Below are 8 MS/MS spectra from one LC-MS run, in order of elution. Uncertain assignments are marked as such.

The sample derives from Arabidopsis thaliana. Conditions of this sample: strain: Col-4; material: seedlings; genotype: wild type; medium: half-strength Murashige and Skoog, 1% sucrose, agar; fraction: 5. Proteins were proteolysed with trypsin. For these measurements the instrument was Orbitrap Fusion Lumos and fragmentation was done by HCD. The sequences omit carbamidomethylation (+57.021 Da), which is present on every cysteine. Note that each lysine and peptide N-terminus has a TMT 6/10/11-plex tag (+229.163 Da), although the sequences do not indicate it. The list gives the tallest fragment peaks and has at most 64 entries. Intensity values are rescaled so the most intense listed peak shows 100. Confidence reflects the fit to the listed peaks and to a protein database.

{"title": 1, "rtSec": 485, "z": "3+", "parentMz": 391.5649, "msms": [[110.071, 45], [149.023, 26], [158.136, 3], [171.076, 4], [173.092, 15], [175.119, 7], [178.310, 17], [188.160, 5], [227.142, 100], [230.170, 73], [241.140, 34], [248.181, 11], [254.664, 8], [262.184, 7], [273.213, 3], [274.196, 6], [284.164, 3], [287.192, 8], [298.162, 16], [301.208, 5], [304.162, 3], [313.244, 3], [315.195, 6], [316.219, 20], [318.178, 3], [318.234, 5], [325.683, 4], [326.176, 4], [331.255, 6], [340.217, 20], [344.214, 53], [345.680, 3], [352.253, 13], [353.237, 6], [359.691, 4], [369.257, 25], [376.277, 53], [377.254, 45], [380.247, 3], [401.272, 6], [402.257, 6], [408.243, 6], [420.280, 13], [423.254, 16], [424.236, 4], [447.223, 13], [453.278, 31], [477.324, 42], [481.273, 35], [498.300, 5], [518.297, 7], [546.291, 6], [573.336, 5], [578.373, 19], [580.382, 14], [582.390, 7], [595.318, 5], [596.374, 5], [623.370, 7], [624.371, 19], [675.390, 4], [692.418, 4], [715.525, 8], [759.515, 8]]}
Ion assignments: 110.071 [imm(H)] | 230.170 [intact tag] | 241.140 [b(3)++] | 287.192 [b(1)] | 298.162 [b(4)++] | 316.219 [a(2)] | 344.214 [b(2)] | 376.277 [y(1)] | 453.278 [a(3)] | 477.324 [y(2)] | 481.273 [b(3)] | 578.373 [y(3)] | 595.318 [b(4)] | 675.390 [y(4)-NH3] | 692.418 [y(4)]
Potential peptides: {"GGHNTTK": "very strong, 99%"}

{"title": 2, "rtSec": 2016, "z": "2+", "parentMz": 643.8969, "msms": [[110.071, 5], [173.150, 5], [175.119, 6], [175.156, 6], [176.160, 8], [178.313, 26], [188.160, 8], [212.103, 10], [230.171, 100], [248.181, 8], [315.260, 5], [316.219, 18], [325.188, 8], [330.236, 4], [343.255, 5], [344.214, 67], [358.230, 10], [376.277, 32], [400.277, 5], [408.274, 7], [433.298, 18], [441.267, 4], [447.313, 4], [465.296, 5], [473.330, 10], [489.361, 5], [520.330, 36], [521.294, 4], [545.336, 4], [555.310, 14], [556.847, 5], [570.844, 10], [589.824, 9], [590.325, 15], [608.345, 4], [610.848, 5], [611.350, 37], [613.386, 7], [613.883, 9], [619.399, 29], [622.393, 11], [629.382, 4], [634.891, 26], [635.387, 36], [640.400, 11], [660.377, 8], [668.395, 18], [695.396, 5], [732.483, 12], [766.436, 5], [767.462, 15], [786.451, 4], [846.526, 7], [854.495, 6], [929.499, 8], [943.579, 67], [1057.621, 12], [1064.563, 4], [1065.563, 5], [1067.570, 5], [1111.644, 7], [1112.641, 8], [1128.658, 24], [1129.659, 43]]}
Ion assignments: 212.103 [internal-PN] | 230.171 [intact tag] | 316.219 [a(1)] | 325.188 [internal-PNI] | 344.214 [b(1)] | 358.230 [y(5)-NH3++] | 376.277 [y(1)] | 433.298 [y(2)] | 441.267 [b(2)] | 520.330 [y(3)] | 555.310 [b(3)] | 619.399 [y(4)] | 634.891 [parent-H2O++] | 635.387 [parent-NH3++] | 640.400 [a(4)] | 668.395 [b(4)] | 732.483 [y(5)] | 767.462 [b(5)] | 846.526 [y(6)] | 854.495 [b(6)] | 943.579 [y(7)]
Potential peptides: {"NPNIVSGK": "very strong, 99%"}

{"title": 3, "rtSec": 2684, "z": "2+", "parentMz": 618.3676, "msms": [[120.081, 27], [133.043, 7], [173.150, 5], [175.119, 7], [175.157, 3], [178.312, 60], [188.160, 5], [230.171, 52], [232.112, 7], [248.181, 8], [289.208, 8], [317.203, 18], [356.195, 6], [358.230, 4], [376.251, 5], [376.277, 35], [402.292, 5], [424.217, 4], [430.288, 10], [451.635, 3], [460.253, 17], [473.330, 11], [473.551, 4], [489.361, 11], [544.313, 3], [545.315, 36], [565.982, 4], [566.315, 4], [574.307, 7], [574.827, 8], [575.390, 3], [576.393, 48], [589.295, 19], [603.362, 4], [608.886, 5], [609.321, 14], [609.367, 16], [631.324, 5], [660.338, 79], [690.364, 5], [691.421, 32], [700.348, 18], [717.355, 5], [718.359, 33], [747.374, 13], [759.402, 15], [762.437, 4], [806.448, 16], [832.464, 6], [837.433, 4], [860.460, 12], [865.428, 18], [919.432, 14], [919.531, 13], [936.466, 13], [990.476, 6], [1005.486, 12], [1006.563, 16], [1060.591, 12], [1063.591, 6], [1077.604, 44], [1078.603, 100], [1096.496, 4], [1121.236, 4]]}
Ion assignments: 230.171 [intact tag] | 289.208 [a(1)] | 317.203 [b(1)] | 376.277 [y(1)] | 402.292 [a(2)] | 430.288 [b(2)] | 489.361 [y(2)] | 545.315 [b(3)] | 576.393 [y(3)] | 609.367 [parent-H2O++] | 660.338 [b(4)] | 691.421 [y(4)] | 747.374 [b(5)] | 806.448 [y(5)] | 832.464 [a(6)] | 860.460 [b(6)] | 919.531 [y(6)]
Potential peptides: {"SIDDSLK": "moderate, 65%", "SLDDSIK": "very weak, 35%"}

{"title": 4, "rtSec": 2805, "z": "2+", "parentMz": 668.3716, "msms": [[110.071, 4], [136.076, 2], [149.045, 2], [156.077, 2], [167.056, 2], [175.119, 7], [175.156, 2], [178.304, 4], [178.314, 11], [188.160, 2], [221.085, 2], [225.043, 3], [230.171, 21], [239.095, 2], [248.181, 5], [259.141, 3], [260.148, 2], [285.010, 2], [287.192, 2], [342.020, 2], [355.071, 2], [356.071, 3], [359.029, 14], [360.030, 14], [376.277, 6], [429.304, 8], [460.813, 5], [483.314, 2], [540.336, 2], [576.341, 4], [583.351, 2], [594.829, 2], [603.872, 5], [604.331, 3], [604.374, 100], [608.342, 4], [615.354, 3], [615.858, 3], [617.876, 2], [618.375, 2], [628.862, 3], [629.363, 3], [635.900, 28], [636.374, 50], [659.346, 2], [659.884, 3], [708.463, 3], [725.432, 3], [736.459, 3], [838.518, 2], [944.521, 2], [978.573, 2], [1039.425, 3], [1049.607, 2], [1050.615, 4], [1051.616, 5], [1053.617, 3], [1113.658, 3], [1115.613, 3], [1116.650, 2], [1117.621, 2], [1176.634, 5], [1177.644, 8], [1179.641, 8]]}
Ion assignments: 175.119 [y(1)] | 230.171 [intact tag] | 259.141 [y(2)-NH3] | 287.192 [b(1)] | 483.314 [b(3)-CH4SO] | 540.336 [b(4)-CH4SO] | 576.341 [a(4)] | 604.331 [b(4)] | 636.374 [parent-CH4SO++] | 725.432 [y(7)-CH4SO] | 736.459 [b(6)-CH4SO] | 838.518 [y(8)-CH4SO]
Potential peptides: {"GM[Oxidation]IGPVM[Oxidation]ITR": "strong, 90%"}

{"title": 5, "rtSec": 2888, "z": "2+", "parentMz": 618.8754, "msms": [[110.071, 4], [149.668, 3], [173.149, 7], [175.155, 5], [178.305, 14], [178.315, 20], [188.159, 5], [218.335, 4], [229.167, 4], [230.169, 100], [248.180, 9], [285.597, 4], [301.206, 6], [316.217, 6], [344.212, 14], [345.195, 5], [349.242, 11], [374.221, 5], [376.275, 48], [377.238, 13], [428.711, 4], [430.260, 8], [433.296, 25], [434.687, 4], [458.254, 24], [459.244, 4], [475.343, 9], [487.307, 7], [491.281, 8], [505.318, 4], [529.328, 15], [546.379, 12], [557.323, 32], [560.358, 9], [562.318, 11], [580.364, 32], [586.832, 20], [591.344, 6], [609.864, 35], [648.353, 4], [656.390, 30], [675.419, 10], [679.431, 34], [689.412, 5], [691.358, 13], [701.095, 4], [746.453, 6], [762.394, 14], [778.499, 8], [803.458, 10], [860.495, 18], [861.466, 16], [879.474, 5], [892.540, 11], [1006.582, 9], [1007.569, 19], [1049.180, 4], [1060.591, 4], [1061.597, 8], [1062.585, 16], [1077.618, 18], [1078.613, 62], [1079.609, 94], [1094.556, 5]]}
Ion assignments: 230.169 [intact tag] | 349.242 [a(1)] | 376.275 [y(1)] | 377.238 [b(1)] | 475.343 [y(2)] | 491.281 [b(2)] | 546.379 [y(3)] | 562.318 [b(3)] | 609.864 [parent-H2O++] | 675.419 [y(4)] | 691.358 [b(4)] | 746.453 [y(5)] | 762.394 [b(5)] | 860.495 [y(6)] | 861.466 [b(6)]
Potential peptides: {"FNAEAVK": "very strong, 99%"}
Likely interfering peptide: NNVVFGK, 2+, precursor 618.38. Ions: 433.296 [y(2)] | 458.254 [b(2)] | 557.323 [b(3)] | 580.364 [y(3)] | 656.390 [b(4)] | 679.431 [y(4)] | 778.499 [y(5)] | 803.458 [b(5)] | 892.540 [y(6)]

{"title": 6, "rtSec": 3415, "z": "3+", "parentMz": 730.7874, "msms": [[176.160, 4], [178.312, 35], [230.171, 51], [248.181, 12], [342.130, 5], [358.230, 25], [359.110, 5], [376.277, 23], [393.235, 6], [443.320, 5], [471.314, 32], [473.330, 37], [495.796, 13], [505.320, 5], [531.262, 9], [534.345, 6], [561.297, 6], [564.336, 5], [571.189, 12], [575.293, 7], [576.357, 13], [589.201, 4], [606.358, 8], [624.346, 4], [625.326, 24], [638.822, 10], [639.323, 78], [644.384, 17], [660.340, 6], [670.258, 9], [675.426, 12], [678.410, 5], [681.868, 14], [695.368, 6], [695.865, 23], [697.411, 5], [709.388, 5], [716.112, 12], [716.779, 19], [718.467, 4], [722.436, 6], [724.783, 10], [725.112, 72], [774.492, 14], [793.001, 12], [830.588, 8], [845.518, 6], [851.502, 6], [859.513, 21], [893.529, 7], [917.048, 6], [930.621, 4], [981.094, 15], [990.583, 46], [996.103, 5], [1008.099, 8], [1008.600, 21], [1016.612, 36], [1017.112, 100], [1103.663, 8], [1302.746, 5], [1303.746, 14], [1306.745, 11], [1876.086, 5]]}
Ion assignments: 230.171 [intact tag] | 376.277 [y(1)] | 393.235 [b(1)] | 473.330 [y(2)] | 606.358 [b(3)] | 624.346 [b(9)++] | 724.783 [parent-H2O+++] | 725.112 [parent-NH3+++] | 793.001 [y(10)++] | 830.588 [y(3)] | 859.513 [b(11)++]
Potential peptides: {"YGRPLLGCTIKPK": "very strong, 99%"}
Likely interfering peptide: QLPPVYTGK, 2+, precursor 730.95. Ions: 471.314 [b(2)] | 534.345 [y(3)] | 697.411 [y(4)] | 893.529 [y(6)] | 990.583 [y(7)] | 1103.663 [y(8)]

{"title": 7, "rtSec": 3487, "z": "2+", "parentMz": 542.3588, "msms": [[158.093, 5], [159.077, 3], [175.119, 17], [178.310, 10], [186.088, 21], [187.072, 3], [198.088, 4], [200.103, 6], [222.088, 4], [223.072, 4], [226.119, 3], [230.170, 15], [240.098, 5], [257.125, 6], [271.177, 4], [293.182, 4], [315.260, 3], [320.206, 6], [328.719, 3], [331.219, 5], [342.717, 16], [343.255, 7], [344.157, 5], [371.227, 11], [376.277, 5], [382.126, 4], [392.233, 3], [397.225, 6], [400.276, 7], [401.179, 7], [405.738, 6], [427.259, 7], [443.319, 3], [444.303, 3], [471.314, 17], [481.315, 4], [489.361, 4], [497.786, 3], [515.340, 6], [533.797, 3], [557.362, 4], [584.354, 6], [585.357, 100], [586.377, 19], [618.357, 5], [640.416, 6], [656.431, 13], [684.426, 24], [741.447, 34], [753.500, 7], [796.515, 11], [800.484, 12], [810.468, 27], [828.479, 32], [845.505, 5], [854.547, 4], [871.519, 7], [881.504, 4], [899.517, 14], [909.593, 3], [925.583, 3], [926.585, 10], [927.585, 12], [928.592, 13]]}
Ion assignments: 158.093 [y(1)-NH3] | 175.119 [y(1)] | 230.170 [intact tag] | 271.177 [y(2)-NH3] | 331.219 [b(1)] | 444.303 [b(2)] | 481.315 [y(4)-NH3] | 515.340 [b(3)] | 586.377 [b(4)] | 640.416 [y(6)] | 753.500 [y(7)] | 796.515 [b(6)] | 909.593 [b(7)]
Potential peptides: {"TIAAPLLR": "strong, 90%"}

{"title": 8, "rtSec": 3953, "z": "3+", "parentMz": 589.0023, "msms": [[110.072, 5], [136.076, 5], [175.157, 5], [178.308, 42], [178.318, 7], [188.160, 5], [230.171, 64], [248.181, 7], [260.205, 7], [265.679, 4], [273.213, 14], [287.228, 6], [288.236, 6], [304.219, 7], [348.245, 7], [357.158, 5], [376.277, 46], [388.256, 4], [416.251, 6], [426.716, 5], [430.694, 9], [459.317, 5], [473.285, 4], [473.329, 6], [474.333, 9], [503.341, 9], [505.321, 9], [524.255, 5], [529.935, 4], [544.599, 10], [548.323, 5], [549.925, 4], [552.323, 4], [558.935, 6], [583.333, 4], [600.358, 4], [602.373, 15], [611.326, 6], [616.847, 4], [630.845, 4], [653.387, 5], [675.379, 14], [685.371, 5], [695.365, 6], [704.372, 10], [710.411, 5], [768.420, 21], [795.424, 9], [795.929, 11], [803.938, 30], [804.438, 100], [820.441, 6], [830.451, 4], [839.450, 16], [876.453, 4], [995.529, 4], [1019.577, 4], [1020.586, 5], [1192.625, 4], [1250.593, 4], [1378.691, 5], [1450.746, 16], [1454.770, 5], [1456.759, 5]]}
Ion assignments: 230.171 [intact tag] | 376.277 [y(1)] | 388.256 [a(1)] | 416.251 [b(1)] | 473.285 [b(4)++] | 505.321 [y(2)] | 583.333 [parent-NH3+++] | 630.845 [b(6)++] | 675.379 [y(7)++] | 695.365 [b(7)++] | 820.441 [y(4)]
Potential peptides: {"WGDKWEEK": "strong, 90%"}